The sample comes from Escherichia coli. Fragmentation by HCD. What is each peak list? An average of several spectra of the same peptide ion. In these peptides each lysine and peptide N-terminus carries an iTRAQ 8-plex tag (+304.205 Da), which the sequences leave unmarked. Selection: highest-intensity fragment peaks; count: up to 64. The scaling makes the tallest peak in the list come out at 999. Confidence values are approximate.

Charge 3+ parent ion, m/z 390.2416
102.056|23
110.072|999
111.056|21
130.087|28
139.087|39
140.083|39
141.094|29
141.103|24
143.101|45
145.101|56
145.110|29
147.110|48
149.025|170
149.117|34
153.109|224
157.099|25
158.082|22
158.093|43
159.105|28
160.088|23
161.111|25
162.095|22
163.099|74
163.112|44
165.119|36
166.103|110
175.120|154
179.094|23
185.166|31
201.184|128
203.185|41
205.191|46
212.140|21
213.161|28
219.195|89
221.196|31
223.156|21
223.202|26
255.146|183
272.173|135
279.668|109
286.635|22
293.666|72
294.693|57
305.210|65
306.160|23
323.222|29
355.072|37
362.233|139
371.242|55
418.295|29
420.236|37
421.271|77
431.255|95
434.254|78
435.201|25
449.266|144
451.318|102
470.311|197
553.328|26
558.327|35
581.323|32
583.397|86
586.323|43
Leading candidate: GSHIVVPR
Estimated confidence: 99%
Modified residues: only the fixed ones
Elemental formula: C45[13C]7H89N16[15N]O13
Intensity explained: 53%
Backbone bonds with an ion: 7 of 7
Protein: Aerobic glycerol-3-phosphate dehydrogenase (glpD, P13035)
Taxon: Escherichia coli
Residues whose order the peaks leave open: none
Marked peaks: immonium H 110.072; y(1)-NH3 158.093; y(1) 175.120; int IV-CO 185.166; int IV 213.161; y(2)-NH3 255.146; y(2) 272.173; b(3)^2 293.666; cleaved tag 305.210; b(1) 362.233; y(3) 371.242; a(2) 421.271; b(2)-H2O 431.255; b(2) 449.266; y(4) 470.311; a(3) 558.327; y(5) 583.397; b(3) 586.323